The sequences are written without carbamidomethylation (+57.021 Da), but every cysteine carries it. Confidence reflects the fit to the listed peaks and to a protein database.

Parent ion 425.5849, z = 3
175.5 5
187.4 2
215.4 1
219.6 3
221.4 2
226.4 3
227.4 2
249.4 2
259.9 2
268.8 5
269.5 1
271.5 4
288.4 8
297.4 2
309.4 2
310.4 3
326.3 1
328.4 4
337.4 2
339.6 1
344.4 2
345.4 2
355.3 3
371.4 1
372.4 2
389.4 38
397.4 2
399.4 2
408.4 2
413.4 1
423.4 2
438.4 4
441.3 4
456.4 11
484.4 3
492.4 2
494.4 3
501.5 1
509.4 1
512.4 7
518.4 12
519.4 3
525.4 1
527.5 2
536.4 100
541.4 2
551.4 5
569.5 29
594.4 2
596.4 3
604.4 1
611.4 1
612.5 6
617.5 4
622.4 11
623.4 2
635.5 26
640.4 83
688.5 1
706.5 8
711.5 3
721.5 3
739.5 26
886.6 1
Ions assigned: 226.4 b2, 268.8 y4++, 288.4 y2, 337.4 b3-H2O, 355.3 b3, 372.4 y3-NH3, 389.4 y3, 438.4 b4-H2O, 456.4 b4, 494.4 b9++, 518.4 y4-H2O, 536.4 y4, 569.5 b5, 622.4 b6-H2O, 623.4 b6-H2O isotope, 635.5 y5, 640.4 b6, 706.5 y6, 739.5 b7
Leading candidate: KPETLAVFTLR
How sure: 90%
Close rivals: none in contention
Modified residues: none
Formula: C59H99N15O16
Calculated monoisotopic mass: 1273.7394 Da
Mass error: -5.1 ppm
Explained intensity: 78%
Backbone bonds with an ion: 8 of 10
Measured neutral mass: 1273.733 Da
Order not shown by the fragments: K1-P2, L10-R11

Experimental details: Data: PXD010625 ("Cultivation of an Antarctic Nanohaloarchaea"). Enzymatic digestion was performed using trypsin. Mass spectrometer used: Orbitrap Fusion Lumos. Fragment tolerance: 0.5 m/z.